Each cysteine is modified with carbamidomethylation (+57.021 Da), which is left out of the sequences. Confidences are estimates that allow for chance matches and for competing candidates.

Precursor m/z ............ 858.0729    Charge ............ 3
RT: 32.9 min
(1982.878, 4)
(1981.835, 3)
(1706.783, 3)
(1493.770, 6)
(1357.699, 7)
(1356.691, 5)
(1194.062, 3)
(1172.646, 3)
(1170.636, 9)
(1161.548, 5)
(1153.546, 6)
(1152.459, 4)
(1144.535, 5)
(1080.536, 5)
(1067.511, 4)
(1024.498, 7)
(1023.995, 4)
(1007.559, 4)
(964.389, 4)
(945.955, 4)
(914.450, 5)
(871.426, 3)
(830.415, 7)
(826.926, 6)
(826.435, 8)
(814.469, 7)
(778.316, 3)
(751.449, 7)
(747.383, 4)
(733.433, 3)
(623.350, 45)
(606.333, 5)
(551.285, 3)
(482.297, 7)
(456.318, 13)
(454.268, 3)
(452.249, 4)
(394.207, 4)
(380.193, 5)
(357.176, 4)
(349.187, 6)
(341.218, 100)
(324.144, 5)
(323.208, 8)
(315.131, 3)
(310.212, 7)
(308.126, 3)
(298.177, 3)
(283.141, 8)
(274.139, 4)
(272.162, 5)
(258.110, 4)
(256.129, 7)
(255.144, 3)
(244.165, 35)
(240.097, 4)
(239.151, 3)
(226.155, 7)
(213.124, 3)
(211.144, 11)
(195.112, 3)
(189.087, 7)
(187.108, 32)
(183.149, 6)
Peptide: SVSTSGYSYM[Oxidation]HWYQQKPGQPPK - near certain, 99%
Mods: oxidation on M10; Chemical formula: C116H166N30O35S; Error: +4.5 ppm; Explained intensity: 64%; Bonds covered: 11 of 21; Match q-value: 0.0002; Observed mass: 2571.197 Da; Order not fixed by the main ion series: S1-V2, T4-Y7, S8-M10, P17-Q19, P21-K22
Interpreted peaks: 244.17 = y2 | 341.22 = y3 | 623.35 = y6 | 751.45 = y7 | 1007.56 = y9 | 1170.64 = y10 | 1356.69 = y11 | 1493.77 = y12 | 747.38 = y12 2+ | 945.96 = y15 2+ | 187.11 = b2 | 274.14 = b3 | 226.16 = y2-H2O | 323.21 = y3-H2O | 452.25 = y4-NH3 | 255.14 = y5-NH3 2+ | 606.33 = y6-NH3 | 256.13 = b3-H2O | 357.18 = b4-H2O | 189.09 = int ST | 195.11 = int PP | 283.14 = int PGQ | 308.13 = int SGY | 324.14 = int HW | 380.19 = int PGQP | 1357.70 = y11 iso1

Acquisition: Protein digestion was performed with trypsin. The peptide ions were fragmented by HCD; the mass spectrometer was Q Exactive.